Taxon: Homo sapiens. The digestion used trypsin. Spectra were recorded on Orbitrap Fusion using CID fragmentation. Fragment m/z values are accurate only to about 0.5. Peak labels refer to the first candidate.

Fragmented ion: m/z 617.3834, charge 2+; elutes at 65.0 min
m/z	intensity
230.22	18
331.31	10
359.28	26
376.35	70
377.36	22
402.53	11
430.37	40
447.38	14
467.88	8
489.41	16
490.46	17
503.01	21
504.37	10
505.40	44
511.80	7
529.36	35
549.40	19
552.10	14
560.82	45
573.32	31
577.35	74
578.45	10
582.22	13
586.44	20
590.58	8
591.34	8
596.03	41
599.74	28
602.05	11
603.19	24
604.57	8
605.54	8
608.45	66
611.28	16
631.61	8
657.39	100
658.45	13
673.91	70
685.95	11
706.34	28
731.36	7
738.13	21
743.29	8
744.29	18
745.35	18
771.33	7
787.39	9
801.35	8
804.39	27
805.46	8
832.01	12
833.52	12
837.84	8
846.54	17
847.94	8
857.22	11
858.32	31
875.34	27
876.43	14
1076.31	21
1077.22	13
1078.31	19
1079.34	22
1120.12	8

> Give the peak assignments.
376.35: y1 +K(+229.16)
447.38: y2 +A
657.39: y4 +PL
804.39: y5 +F
875.34: y6 +A
359.28: b1 +(+229.16)-E
430.37: b2 +A
577.35: b3 +F
787.39: b5 +PL
858.32: b6 +A
331.31: a1
549.40: a3
608.45: precursor-18^2
377.36: y1 M+1
578.45: b3 M+1
658.45: y4 M+1
805.46: y5 M+1
876.43: y6 M+1

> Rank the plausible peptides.
(+229.16)-EAFPLAK(+229.16) (confidence 99%)

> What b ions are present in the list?
b1, b2, b3, b5 and b6.